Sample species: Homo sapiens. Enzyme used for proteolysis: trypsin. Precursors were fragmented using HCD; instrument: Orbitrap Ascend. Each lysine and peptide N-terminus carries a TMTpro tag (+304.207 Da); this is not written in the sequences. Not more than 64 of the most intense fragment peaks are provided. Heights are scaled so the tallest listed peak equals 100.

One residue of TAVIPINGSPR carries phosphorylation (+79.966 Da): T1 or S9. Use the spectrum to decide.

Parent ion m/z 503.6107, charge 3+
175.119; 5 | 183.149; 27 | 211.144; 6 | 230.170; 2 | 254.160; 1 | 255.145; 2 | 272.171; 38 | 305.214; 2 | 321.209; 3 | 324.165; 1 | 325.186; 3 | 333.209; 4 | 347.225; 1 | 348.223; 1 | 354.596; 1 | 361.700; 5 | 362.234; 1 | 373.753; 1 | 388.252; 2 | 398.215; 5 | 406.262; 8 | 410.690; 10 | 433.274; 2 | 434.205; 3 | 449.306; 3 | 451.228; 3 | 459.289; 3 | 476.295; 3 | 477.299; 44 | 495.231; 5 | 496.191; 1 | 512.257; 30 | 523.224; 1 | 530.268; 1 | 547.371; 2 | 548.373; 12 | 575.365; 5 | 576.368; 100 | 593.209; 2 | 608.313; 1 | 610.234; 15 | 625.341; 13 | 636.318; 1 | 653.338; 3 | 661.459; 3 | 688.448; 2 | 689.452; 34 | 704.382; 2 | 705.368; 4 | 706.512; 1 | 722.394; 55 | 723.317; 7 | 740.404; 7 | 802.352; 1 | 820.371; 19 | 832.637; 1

Putting the modification on S9 matches b2 at 477.299, b3 at 576.368 and b4 at 689.452; putting it on T1 does not. The modification lies on S9, hence TAVIPINGS(ph)PR.

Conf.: very high
Fragment assignments:
576.368,b3
722.394,y7-H3PO4
477.299,b2
272.171,y2
689.452,b4
512.257,y5-H3PO4
183.149,internal IP-CO
820.371,y7
610.234,y5
625.341,y6-H3PO4
548.373,a3
410.690,y7++
406.262,b1
723.317,y6
211.144,internal IP
175.119,y1
361.700,y7-H3PO4++
398.215,y4-H3PO4
661.459,a4
449.306,a2
459.289,b2-H2O
325.186,internal PIN
305.214,tag ion
593.209,y5-NH3
255.145,y2-NH3
496.191,y4
254.160,y2-H2O